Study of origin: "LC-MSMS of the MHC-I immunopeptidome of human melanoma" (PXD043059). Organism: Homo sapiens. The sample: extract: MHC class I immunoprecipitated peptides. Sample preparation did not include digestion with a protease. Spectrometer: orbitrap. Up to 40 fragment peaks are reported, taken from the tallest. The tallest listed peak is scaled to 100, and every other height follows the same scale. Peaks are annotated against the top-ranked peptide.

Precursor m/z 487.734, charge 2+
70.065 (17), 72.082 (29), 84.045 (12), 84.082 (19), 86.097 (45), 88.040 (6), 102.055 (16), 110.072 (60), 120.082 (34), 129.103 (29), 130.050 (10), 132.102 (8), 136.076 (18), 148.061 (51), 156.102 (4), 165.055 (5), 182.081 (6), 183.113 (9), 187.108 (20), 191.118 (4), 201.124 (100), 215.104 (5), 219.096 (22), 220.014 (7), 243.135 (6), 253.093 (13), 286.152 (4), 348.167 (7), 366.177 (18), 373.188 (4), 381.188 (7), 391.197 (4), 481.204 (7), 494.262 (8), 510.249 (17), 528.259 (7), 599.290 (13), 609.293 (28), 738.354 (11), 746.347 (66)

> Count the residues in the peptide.
It contains 8 residues.

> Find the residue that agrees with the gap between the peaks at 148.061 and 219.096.
The gap comes to 71.035. The residue that fits is alanine (A), residue mass 71.037.

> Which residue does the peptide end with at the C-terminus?
Glutamate, i.e. E.

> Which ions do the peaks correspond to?
ion	m/z
y1 +E	148.061
y2 +A	219.096
y4 +KF	494.262
y6 +HD	746.347
b3 +DIH	366.177
b4 +D	481.204
b5 +K	609.293
y1-H2O	130.050
b3-H2O	348.167
b6-H2O	738.354
a1	88.040
a2	201.124
HD internal	253.093
HDK internal	381.188
DKF internal	391.197
HDKF internal	528.259
immonium E-H2O	84.045
immonium K-NH3	84.082
immonium L/I	86.097
immonium E	102.055
immonium H	110.072
immonium F	120.082

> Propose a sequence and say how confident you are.
DIHDKFAE
Confidence: 99%

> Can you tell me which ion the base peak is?
m/z 201.124 is due to a2, that is, the first 2 residues (DI), charge 1+, minus CO.

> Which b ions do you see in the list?
b3, b4 and b5.

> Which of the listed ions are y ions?
y1, y2, y4 and y6.

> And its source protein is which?
RNA-binding protein 8A (RBM8A, Q9Y5S9), residues 88 to 95.